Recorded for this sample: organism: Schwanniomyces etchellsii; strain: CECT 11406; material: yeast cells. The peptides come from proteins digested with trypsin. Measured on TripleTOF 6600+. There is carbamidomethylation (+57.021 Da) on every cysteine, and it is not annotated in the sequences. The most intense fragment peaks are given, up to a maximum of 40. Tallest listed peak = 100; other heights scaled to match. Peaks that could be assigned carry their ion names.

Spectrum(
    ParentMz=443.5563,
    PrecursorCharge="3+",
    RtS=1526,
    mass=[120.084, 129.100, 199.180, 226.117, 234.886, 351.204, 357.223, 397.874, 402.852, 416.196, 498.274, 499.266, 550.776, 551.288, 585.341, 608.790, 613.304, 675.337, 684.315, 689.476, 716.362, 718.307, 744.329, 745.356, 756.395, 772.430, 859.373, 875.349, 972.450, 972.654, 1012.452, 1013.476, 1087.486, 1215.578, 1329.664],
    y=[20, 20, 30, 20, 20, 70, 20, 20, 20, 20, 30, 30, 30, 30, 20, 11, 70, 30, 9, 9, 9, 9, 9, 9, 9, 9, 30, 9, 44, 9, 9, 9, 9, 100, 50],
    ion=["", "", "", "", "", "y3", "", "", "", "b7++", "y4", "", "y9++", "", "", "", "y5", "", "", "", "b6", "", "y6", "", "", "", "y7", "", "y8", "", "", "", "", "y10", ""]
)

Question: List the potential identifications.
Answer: IDKIDMDFFGK
Assignment confidence: 99%

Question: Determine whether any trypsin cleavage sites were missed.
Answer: Yes: after K3 (1 in all).

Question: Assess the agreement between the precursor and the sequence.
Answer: m/z (calc) = 443.5567; error = -0.9 ppm.

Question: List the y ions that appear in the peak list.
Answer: y3, y4, y5, y6, y7, y8, y9 and y10.